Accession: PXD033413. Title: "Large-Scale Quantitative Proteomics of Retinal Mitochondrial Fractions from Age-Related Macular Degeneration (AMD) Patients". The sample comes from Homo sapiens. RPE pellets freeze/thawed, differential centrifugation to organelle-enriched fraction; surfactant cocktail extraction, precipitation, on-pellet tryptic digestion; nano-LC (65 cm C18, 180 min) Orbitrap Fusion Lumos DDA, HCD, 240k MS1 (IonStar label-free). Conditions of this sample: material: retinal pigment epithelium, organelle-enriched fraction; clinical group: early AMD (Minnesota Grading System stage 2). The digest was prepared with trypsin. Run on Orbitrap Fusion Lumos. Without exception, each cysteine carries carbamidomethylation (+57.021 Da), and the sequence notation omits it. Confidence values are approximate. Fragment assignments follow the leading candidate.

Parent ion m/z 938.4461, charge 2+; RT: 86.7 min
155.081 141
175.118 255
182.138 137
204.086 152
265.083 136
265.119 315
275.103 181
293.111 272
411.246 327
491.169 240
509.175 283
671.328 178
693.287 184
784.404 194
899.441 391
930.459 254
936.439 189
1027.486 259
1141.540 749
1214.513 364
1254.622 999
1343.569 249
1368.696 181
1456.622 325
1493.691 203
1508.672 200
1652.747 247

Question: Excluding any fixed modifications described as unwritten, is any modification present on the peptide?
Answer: None to report.

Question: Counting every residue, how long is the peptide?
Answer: 15 residues in total.

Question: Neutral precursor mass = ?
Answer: The calculation (m/z − 1.00728) × 2 returns 1874.878 Da.

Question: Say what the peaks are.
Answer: 175.118 is y1 +R | 411.246 is y3 +HV | 671.328 is y5 +ME | 784.404 is y6 +L | 899.441 is y7 +D | 1027.486 is y8 +Q | 1141.540 is y9 +N | 1254.622 is y10 +L | 293.111 is b2 +EY | 275.103 is b2-H2O | 491.169 is b4-H2O | 265.119 is a2

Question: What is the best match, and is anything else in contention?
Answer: EYESILNQDLMEHVR, probability 0.99

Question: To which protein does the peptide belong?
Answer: Guanine nucleotide exchange factor DBS (MCF2L, O15068), residues 520 to 534.

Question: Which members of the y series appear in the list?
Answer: y1, y3, y5, y6, y7, y8, y9 and y10.